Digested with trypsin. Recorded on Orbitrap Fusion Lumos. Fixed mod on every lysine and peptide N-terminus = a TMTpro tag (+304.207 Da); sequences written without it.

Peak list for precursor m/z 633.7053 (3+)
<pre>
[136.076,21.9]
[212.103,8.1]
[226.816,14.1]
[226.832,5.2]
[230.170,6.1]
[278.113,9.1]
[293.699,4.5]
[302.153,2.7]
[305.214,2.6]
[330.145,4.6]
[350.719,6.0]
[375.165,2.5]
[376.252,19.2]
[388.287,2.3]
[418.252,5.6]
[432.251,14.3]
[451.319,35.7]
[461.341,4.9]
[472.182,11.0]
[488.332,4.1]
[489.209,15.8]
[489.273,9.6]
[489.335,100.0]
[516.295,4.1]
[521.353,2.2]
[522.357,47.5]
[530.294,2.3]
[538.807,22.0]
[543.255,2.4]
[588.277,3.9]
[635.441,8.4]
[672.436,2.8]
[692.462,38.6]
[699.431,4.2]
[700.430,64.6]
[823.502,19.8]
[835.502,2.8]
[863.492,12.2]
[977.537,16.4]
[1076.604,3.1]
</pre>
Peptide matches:
1) AIPNYNVMGLAK, almost certain, 99%
PTMs: only the fixed ones | Calculated monoisotopic mass: 1898.0945 Da | Precursor error: -0.2 ppm | Backbone bonds with an ion: 10 of 11 | Neutral mass: 1898.094 Da
Assigned peaks: b2 at 489.34; b4 at 700.43; y2 at 522.36; y4 at 692.46; y1 at 451.32; imm Y at 136.08; y5 at 823.50; b1 at 376.25; b6 at 977.54; internal PNYN at 489.21; b5 at 863.49; internal NY at 278.11; y3 at 635.44; internal PN at 212.10; a2 at 461.34; internal PNYNV at 588.28; b7 at 1076.60; a5 at 835.50; a4 at 672.44; internal MGL at 302.15; whole tag at 305.21; internal PNY at 375.17